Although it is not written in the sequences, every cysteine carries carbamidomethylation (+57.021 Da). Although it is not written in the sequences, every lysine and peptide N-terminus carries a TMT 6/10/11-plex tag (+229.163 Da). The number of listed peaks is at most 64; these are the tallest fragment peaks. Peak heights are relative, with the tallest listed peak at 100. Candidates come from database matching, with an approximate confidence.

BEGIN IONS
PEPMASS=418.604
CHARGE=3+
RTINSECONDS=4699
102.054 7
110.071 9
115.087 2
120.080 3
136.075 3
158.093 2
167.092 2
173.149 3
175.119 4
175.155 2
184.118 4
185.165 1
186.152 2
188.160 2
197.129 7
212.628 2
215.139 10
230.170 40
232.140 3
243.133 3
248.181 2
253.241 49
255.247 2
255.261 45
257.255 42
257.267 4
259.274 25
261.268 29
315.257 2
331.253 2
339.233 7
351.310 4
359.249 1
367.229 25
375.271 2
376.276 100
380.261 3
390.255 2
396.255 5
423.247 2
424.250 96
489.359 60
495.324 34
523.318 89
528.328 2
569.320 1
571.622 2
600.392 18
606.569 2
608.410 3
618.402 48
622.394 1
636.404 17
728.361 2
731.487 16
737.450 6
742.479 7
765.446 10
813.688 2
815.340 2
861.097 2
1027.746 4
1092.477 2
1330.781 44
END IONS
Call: HGVLEIK (99%)
Monoisotopic mass: 1252.7909 Da
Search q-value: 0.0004
Organism: Mytilus galloprovincialis
Observed mass: 1252.790 Da
Assignments:
mz,ion
102.054,immonium E
110.071,immonium H
184.118,b1++
212.628,b2++
215.139,internal LE-CO
230.170,cleaved tag
243.133,internal LE
339.233,a1
359.249,y1-NH3
367.229,b1
376.276,y1
396.255,a2
424.250,b2
489.359,y2
495.324,a3
523.318,b3
600.392,y3-H2O
608.410,a4
618.402,y3
636.404,b4
731.487,y4
737.450,a5
765.446,b5

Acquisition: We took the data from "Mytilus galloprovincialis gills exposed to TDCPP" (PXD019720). The biological source of the sample is Mytilus galloprovincialis. Mediterranean mussels were exposed for 7 and 28 days to seawater (control), an acetone solvent control, or 10 µg/L of the flame retardant TDCPP, and their gill proteomes were compared. Gill protein pools from the six treatments were labelled with TMT 6-plex, with one pool per treatment in each of three multiplexed experiments. Each experiment was split into eight high-pH reversed-phase fractions. Sample details: run type: fraction series; material: gills; mixed conditions: control, solvent control (acetone) and TDCPP 10 µg/L at 7 and 28 days; extract: high pH reversed-phase peptide fraction; fraction: fraction 5. Enzymatic digestion was performed using trypsin. The spectra were recorded on LTQ Orbitrap Elite.